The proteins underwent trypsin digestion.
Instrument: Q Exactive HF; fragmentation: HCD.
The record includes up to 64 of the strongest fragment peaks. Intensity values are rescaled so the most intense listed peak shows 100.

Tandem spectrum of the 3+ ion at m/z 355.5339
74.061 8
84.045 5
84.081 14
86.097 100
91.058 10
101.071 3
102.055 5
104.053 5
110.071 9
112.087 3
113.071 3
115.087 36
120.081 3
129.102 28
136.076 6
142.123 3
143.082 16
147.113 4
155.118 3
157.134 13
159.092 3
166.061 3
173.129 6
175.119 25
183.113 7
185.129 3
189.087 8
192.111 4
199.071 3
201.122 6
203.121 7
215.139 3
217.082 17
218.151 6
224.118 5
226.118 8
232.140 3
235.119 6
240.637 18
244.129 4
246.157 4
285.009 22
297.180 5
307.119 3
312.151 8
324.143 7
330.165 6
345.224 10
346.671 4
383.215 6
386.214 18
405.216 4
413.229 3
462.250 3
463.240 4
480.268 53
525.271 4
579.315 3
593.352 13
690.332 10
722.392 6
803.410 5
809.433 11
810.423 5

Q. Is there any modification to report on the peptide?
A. No modification to report.

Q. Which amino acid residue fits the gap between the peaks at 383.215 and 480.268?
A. Gap 97.053: proline (P), residue mass 97.053.

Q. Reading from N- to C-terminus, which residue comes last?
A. Arginine (R).

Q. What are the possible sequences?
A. AALSELPHAR, probability 0.99

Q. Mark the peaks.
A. 84.045 = Imm-E-H2O, 86.097 = Imm-L/I, 102.055 = Imm-E, 110.071 = Imm-H, 112.087 = Imm-R-NH3, 115.087 = a2+, 143.082 = b2+, 157.134 = int(AL-CO), 173.129 = int(LS-CO), 175.119 = y1+, 183.113 = int(LS-H2O), 185.129 = int(AL), 189.087 = int(SE-CO), 192.111 = y3++, 199.071 = int(SE-H2O), 201.122 = int(LS), 217.082 = int(SE), 235.119 = int(PH), 240.637 = y4++, 246.157 = y2+, 297.180 = y5++, 330.165 = int(LSE), 383.215 = y3+, 405.216 = y7++, 463.240 = y4-NH3+, 480.268 = y4+, 593.352 = y5+, 722.392 = y6+, 809.433 = y7+

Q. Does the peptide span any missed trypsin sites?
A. Zero missed sites.